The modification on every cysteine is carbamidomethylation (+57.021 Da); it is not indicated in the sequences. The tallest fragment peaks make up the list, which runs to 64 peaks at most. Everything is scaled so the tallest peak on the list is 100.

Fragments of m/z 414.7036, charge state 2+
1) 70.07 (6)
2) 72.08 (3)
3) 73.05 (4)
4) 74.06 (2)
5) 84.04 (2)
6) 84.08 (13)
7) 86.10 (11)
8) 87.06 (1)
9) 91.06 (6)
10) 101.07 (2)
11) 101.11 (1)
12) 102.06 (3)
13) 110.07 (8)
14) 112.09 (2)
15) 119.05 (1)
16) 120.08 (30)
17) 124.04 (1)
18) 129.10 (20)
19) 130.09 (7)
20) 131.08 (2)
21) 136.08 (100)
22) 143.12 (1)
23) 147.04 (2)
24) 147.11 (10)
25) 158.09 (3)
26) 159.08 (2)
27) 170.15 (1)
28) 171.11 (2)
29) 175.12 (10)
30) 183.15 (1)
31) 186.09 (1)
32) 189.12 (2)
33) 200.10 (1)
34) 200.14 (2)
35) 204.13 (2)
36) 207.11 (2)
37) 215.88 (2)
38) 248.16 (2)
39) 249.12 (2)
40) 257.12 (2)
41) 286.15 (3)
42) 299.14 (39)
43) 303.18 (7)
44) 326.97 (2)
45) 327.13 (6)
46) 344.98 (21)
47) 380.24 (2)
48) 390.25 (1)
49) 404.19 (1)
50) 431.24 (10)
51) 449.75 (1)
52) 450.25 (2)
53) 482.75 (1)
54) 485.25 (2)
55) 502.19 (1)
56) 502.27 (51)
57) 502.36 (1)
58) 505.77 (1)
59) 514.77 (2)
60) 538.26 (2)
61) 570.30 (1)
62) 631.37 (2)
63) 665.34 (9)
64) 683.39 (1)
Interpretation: YYAQGAR, probability 98%
Calculated monoisotopic mass: 827.3926 Da
Intensity explained: 55%
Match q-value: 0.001
Protein: Fructose-bisphosphate aldolase (FBA1, D7FNZ9)
Precursor neutral mass: 827.393 Da
Assigned peaks:
imm Q-17: 84.04
imm Q: 101.07
imm R-17: 112.09
imm Y: 136.08
y1-17: 158.09
y1: 175.12
int. AQ: 200.10
int. AQG: 257.12
y3-17: 286.15
a2: 299.14
y3: 303.18
b2: 327.13
y4: 431.24
y5-17: 485.25
y5: 502.27
y6: 665.34

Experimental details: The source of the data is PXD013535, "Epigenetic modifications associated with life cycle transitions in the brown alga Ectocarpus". Sample: Ectocarpus siliculosus. Recorded for this sample: strain: Ec32; material: histones from isolated nuclei; extract: acid-extracted histones, SDS-PAGE gel band, protease digest. Cleavage enzyme: trypsin. Note that the data were acquired on Q Exactive HF-X with HCD fragmentation.